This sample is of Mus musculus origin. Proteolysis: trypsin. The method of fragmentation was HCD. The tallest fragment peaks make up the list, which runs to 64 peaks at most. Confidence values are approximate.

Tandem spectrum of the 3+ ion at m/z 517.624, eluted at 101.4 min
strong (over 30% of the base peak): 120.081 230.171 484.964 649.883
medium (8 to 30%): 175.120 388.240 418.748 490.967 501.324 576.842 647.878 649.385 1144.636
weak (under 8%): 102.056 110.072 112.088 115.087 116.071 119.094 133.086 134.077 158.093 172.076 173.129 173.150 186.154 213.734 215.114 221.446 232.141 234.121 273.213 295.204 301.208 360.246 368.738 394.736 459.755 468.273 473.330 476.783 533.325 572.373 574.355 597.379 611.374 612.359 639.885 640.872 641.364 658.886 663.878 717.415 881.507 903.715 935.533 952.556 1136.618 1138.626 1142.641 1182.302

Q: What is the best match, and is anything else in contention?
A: [TMT6plex]-ASLFS[Phospho]FK[TMT6plex]GR, probability 99%

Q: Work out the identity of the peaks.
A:
precursor-H3PO4+++: 484.964
whole tag: 230.171
imm(F): 120.081
b2+: 388.240
b3+: 501.324
y8-H3PO4++: 576.842
y1+: 175.120
b1+: 301.208
y1-NH3+: 158.093
y4++: 368.738
y3-NH3+: 572.373
imm(R-NH3): 112.088
b7-H3PO4++: 611.374
b8-H3PO4++: 639.885
a3+: 473.330
y2+: 232.141
y6-H3PO4+: 952.556
y7-H3PO4++: 533.325
y6-H3PO4++: 476.783
a2+: 360.246
b5-H3PO4+: 717.415
y3++: 295.204
a1+: 273.213
y2-NH3+: 215.114

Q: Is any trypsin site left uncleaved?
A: 1: after K7.

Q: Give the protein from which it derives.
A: Sodium channel protein type 2 subunit alpha (Scn2a, B1AWN6), residues 575 to 583.

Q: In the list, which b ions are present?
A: b1, b2 and b3.

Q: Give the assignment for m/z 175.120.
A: You are looking at y1+ at m/z 175.120, which corresponds to the last residue (R), charge 1+.